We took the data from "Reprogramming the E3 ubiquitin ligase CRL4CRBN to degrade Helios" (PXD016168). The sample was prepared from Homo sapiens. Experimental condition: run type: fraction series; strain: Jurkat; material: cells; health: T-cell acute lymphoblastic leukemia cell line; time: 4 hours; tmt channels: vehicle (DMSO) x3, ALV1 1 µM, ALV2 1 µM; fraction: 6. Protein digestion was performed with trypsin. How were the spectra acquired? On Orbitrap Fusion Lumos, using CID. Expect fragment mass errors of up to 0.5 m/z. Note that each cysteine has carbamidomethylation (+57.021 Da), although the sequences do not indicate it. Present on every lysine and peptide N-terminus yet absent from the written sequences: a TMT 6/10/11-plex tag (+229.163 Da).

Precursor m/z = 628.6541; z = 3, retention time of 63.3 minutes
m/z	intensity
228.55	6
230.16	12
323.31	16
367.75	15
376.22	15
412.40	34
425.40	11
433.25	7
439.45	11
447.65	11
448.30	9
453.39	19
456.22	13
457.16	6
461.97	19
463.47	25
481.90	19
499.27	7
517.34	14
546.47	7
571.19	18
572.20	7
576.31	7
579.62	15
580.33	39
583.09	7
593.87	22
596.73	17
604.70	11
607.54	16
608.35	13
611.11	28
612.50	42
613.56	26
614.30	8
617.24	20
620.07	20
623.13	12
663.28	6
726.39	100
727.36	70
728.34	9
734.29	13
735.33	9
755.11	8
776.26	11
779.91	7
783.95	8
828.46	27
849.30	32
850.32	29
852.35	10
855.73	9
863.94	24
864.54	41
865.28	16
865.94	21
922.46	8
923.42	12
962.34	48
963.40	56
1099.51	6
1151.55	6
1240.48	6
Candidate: GPS[+27.9949]LNPVLDYDHGSR (very likely, 90%)
Mods: formylation on S3; Chemical formula: C79[13C]4H127N22[15N]O27; Calculated monoisotopic mass: 1882.9376 Da; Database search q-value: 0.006; Protein: Matrin-3 (MATR3, P43243); Neutral mass: 1882.940 Da
Assignments:
456.22: y4
228.55: y4++
571.19: y5
734.29: y6
367.75: y6++
849.30: y7
425.40: y7++
962.34: y8
481.90: y8++
579.62: y10++
499.27: b3
612.50: b4
726.39: b5
412.40: b6++
922.46: b7
461.97: b7++
576.31: b9++
855.73: b14++
572.20: y5 M+1